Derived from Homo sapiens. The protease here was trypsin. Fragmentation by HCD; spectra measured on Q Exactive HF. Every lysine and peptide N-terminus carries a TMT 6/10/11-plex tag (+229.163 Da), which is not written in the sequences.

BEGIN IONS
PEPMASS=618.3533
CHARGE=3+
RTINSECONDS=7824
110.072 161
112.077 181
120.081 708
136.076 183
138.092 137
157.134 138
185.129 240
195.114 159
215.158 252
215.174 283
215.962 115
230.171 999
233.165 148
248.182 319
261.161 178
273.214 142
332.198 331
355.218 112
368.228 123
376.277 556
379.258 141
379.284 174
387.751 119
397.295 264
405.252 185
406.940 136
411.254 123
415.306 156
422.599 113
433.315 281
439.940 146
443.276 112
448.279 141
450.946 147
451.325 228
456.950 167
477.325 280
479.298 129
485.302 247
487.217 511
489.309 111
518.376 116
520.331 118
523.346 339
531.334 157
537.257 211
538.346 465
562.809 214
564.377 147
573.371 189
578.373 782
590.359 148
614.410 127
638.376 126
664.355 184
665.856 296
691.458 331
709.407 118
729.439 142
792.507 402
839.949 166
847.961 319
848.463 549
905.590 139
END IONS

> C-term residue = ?
K (lysine).

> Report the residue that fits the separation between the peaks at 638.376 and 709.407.
Observed 71.031, residue mass 71.037, matched to alanine (A).

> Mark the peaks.
376.28 y1, 523.35 y2, 638.38 y3, 709.41 y4, 562.81 y7++, 614.41 b4, 729.44 b5, 443.28 b6++, 665.86 b10++, 273.21 a1, 120.08 imm. F, 230.17 cleaved tag

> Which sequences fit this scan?
ASILDRMQADFK, probability 99%

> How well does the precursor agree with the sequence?
Theoretical m/z = 618.3500, thus error = +5.3 ppm.

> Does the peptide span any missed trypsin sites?
1 left uncut: after R6.

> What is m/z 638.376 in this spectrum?
The m/z 638.376 peak is y3, meaning the last 3 residues (DFK), charge 1+.

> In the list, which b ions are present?
b4, b5, b6 and b10.